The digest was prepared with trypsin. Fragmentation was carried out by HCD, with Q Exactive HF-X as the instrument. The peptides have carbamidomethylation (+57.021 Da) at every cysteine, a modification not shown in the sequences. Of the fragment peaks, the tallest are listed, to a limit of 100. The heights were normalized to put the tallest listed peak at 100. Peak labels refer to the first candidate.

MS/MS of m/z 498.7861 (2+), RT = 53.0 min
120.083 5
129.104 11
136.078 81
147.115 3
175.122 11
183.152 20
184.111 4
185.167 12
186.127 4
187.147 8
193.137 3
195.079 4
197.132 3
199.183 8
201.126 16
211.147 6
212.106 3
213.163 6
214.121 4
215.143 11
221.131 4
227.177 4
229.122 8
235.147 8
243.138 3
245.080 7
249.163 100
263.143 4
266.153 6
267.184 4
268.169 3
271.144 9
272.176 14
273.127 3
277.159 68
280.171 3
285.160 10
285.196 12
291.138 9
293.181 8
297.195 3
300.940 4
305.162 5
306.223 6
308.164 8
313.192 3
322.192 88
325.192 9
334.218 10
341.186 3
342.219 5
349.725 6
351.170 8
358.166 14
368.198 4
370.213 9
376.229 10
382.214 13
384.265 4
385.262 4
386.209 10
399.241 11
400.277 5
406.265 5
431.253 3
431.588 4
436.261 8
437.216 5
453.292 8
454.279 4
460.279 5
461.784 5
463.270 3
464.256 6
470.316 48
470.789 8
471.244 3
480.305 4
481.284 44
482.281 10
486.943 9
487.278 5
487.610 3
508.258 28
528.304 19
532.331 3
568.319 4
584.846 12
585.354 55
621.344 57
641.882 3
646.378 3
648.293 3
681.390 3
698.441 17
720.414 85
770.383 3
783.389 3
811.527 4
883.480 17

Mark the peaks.
175.122 = y(1)+ | 322.192 = y(2)+ | 437.216 = y(3)+ | 508.258 = y(4)+ | 621.344 = y(5)+ | 720.414 = y(6)+ | 883.480 = y(7)+ | 277.159 = b(2)+ | 376.229 = b(3)+ | 305.162 = y(2)-NH3+ | 249.163 = a(2)+ | 185.167 = internal-VL-CO | 213.163 = internal-VL | 235.147 = internal-YV-CO | 263.143 = internal-YV | 120.083 = Imm-F | 136.078 = Imm-Y

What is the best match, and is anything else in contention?
LYVLADFR
Chance of being right: 0.99

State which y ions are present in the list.
y1, y2, y3, y4, y5, y6 and y7.

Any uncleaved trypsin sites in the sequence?
It has none.